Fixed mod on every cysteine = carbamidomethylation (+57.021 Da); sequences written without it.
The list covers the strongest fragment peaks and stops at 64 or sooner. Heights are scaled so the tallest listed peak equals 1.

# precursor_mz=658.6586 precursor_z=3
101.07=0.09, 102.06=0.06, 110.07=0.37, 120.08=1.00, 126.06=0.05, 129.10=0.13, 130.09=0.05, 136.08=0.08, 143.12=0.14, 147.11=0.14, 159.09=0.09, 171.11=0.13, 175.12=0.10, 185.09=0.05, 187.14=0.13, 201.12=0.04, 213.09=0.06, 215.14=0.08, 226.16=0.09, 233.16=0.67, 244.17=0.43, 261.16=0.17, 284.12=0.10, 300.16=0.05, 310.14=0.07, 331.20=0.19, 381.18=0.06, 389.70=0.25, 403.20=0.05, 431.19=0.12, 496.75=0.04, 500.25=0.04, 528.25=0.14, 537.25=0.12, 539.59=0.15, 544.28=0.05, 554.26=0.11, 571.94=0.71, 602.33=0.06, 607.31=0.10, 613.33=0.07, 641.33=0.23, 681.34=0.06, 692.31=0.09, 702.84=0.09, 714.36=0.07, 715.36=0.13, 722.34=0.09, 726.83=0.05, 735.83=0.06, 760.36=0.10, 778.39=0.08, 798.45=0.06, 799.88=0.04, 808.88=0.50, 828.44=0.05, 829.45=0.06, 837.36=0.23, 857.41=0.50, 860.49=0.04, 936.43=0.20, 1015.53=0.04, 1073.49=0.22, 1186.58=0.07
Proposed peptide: FLPPDAFIHVDDFQ[+0.9840]SPK (confidence 0.99)
Modifications: deamidation on Q14 | Backbone bonds with an ion: 14 of 16 | Stretches of unproven order: F1-L2, F13-Q14
Interpreted peaks:
Imm-H: 110.07
Imm-F: 120.08
y1-H2O: 129.10
y1-NH3: 130.09
y1: 147.11
int SP: 185.09
int PD: 213.09
y2-H2O: 226.16
a2: 233.16
y2: 244.17
b2: 261.16
int PDA: 284.12
int PPD: 310.14
y3: 331.20
int PPDA: 381.18
int PDAF: 431.19
y9-H2O++: 528.25
y9++: 537.25
y14+++: 539.59
int PDAFI: 544.28
y15+++: 571.94
y5: 607.31
a6: 613.33
b6: 641.33
int PDAFIH: 681.34
y12++: 702.84
y6: 722.34
y13++: 760.36
y14-H2O++: 799.88
y14++: 808.88
y7: 837.36
y15++: 857.41
y8: 936.43
y9: 1073.49
y10: 1186.58

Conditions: The sample analysed here came from Homo sapiens. The enzyme used for digestion was trypsin. Fragmentation technique: HCD.